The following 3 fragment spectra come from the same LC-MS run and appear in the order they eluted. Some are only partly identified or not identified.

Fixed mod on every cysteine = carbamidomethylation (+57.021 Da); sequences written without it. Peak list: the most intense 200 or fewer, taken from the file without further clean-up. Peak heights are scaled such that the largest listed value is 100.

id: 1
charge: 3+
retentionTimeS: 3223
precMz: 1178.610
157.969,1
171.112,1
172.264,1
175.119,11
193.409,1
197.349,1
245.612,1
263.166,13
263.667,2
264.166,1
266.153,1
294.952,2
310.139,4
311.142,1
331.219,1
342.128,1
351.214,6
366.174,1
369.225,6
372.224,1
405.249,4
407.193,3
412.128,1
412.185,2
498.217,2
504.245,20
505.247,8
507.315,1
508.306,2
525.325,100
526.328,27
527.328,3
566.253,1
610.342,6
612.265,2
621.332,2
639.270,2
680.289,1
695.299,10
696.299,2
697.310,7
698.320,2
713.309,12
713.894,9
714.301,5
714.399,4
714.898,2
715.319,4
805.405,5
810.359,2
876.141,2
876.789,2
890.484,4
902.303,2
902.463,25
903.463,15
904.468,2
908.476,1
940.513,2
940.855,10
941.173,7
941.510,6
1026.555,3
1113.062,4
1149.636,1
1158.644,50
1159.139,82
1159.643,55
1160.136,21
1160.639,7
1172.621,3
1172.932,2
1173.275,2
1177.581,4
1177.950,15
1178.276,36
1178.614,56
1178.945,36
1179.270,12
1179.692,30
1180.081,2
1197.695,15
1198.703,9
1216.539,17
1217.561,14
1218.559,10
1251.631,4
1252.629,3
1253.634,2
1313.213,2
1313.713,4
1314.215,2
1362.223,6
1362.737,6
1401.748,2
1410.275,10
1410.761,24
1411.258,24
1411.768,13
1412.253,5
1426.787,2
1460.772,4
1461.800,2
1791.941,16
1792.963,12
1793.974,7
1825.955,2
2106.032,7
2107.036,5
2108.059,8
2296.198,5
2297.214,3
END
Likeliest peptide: [Acetyl]-KQDAETPPPPDPPAPETLLAPPPLPSTPDPPRR (confidence 90%)
Elemental formula: C159H249N41O50
Monoisotopic mass: 3532.8202 Da
Backbone bonds with an ion: 9 of 32
Observed mass: 3532.808 Da
Matched peaks:
- 175.12: y1
- 331.22: y2
- 525.33: y4
- 263.17: y4++
- 1426.79: y13
- 713.89: y13++
- 1158.64: y22++
- 1313.21: y25++
- 1410.28: y27++
- 1460.77: y28++
- 171.11: b1
- 715.32: b6
- 2108.06: b20
- 507.32: y4-H2O
- 508.31: y4-NH3
- 908.48: y8-NH3
- 1149.64: y22-H2O++
- 1401.75: y27-NH3++
- 697.31: b6-H2O
- 1172.62: precursor-H2O+++
- 1172.93: precursor-NH3+++
- 1178.61: precursor+++
- 310.14: int(PPD)
- 351.21: int(PPR)
- 405.25: int(PPPL)
- 407.19: int(PPPD)
- 498.22: int(PSTPD)
- 504.25: int(PPPPD)
- 263.67: y4++ M+1
- 264.17: y4++ M+2
- 311.14: int(PPD) M+1
- 505.25: int(PPPPD) M+1
- 526.33: y4 M+1
- 527.33: y4 M+2
- 714.40: y13++ M+1
- 714.90: y13++ M+2
- 1159.14: y22++ M+1
- 1159.64: y22++ M+2
- 1160.14: y22++ M+3
- 1173.28: precursor-NH3+++ M+1
- 1178.95: precursor+++ M+1
- 1179.27: precursor+++ M+2
- 1313.71: y25++ M+1
- 1314.22: y25++ M+2

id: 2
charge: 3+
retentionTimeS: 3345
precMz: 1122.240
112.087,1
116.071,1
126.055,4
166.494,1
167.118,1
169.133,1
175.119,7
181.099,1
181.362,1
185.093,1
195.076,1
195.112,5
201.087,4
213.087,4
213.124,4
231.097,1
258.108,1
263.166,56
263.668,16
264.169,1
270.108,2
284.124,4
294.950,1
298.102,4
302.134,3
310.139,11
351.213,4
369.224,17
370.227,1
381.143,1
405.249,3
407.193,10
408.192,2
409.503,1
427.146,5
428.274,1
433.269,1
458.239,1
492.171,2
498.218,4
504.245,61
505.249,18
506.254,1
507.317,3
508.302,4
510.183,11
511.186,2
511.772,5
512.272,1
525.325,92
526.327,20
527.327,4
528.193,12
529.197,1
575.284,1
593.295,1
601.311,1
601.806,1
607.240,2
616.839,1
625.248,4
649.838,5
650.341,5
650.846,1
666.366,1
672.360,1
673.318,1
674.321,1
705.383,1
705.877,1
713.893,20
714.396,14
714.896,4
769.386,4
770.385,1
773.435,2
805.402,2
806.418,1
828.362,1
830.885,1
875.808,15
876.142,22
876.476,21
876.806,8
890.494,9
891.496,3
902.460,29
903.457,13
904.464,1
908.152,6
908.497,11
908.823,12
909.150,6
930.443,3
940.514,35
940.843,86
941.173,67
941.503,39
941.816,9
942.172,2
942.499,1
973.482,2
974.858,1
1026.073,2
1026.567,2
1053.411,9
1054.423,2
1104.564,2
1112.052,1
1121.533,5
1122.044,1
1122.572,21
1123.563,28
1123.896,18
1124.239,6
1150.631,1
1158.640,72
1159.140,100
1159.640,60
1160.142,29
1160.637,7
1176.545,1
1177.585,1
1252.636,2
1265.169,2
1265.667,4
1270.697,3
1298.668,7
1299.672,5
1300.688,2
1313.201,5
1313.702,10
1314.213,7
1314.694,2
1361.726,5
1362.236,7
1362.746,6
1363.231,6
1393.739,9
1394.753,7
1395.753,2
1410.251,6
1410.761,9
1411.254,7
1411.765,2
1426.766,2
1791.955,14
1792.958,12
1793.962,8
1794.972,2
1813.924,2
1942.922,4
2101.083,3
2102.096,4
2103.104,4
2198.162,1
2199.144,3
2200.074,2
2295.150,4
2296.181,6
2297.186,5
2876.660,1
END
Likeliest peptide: Q[Deamidated]DAETPPPPDPPAPETLLAPPPLPSTPDPPRR (confidence 75%); alternatively QDAETPPPPDPPAPETLLAPPPLPSTPDPPRR at M+1 (confidence 10%)
Observed mass: 3363.698 Da
Matched peaks (top candidate):
- 175.12: y1
- 428.27: y3
- 525.33: y4
- 263.17: y4++
- 511.77: y9++
- 616.84: y11++
- 1426.77: y13
- 713.89: y13++
- 1026.07: y19++
- 1158.64: y22++
- 1313.20: y25++
- 1361.73: y26++
- 1410.25: y27++
- 507.32: y4-H2O
- 508.30: y4-NH3
- 705.38: y13-NH3++
- 298.10: b3-H2O
- 427.15: b4-H2O
- 528.19: b5-H2O
- 625.25: b6-H2O
- 284.12: int(AET-H2O)
- 302.13: int(AET)
- 310.14: int(PPD)
- 351.21: int(PPR)
- 405.25: int(PPPL)
- 407.19: int(PPPD)
- 498.22: int(PSTPD)
- 504.25: int(PPPPD)
- 575.28: int(PPDPPA)
- 593.30: int(PPAPET)
- 112.09: immonium R-NH3
- 263.67: y4++ M+1
- 264.17: y4++ M+2
- 408.19: int(PPPD) M+1
- 505.25: int(PPPPD) M+1
- 506.25: int(PPPPD) M+2
- 512.27: y9++ M+1
- 526.33: y4 M+1
- 527.33: y4 M+2
- 529.20: b5-H2O M+1
- 714.40: y13++ M+1
- 714.90: y13++ M+2
- 1026.57: y19++ M+1
- 1159.14: y22++ M+1
- 1159.64: y22++ M+2
- 1160.14: y22++ M+3
- 1313.70: y25++ M+1
- 1314.21: y25++ M+2
- 1362.24: y26++ M+1
- 1362.75: y26++ M+2
- 1410.76: y27++ M+1
- 1411.25: y27++ M+2
- 1411.77: y27++ M+3

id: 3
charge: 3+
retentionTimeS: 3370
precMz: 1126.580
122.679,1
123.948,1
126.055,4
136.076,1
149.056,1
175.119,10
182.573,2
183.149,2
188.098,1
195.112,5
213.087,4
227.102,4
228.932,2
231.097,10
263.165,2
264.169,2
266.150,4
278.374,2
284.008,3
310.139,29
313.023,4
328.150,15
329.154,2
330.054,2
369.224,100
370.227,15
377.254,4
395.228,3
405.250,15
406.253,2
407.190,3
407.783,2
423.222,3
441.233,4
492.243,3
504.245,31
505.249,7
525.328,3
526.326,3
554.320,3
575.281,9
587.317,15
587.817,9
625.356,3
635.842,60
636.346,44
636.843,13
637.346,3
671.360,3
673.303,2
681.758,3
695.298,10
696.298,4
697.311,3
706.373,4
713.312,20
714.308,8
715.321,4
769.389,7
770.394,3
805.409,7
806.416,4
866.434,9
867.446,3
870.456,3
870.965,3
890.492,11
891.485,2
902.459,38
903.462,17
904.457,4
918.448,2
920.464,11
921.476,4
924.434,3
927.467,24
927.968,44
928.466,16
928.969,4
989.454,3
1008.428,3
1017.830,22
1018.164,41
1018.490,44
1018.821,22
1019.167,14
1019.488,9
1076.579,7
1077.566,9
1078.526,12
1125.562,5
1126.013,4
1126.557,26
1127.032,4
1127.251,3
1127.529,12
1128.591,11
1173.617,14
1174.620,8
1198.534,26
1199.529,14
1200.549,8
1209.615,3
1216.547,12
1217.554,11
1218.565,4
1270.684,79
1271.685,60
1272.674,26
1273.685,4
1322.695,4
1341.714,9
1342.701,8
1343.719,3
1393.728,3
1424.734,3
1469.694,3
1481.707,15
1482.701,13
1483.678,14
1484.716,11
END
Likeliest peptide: [Acetyl]-KQDAETPPPPDPPAPETLLAPPPLPSTPDPPR (confidence 90%)
Elemental formula: C153H237N37O49
Monoisotopic mass: 3376.7191 Da
Backbone bonds with an ion: 9 of 31
Observed mass: 3376.718 Da
Matched peaks:
- 175.12: y1
- 369.22: y3
- 769.39: y7
- 866.43: y8
- 1076.58: y10
- 1173.62: y11
- 587.32: y11++
- 1270.68: y12
- 635.84: y12++
- 1341.71: y13
- 671.36: y13++
- 715.32: b6
- 890.49: y17-H2O++
- 697.31: b6-H2O
- 989.45: b9-NH3
- 1200.55: b11-H2O
- 195.11: int(PP)
- 213.09: int(PD)
- 227.10: int(PE)
- 231.10: int(ET)
- 266.15: int(PPA)
- 310.14: int(PPD)
- 328.15: int(ETP)
- 395.23: int(PLPS)
- 405.25: int(PPPL)
- 407.19: int(PPPD)
- 441.23: int(PETL)
- 492.24: int(PPAPE)
- 504.25: int(PPPPD)
- 554.32: int(PETLL)
- 575.28: int(PPDPPA)
- 625.36: int(PETLLA)
- 329.15: int(ETP) M+1
- 370.23: y3 M+1
- 406.25: int(PPPL) M+1
- 505.25: int(PPPPD) M+1
- 587.82: y11++ M+1
- 636.35: y12++ M+1
- 636.84: y12++ M+2
- 637.35: y12++ M+3
- 770.39: y7 M+1
- 867.45: y8 M+1
- 1174.62: y11 M+1
- 1271.69: y12 M+1

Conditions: Sample origin: Homo sapiens. Protease for the digest: trypsin. Precursors were fragmented using HCD.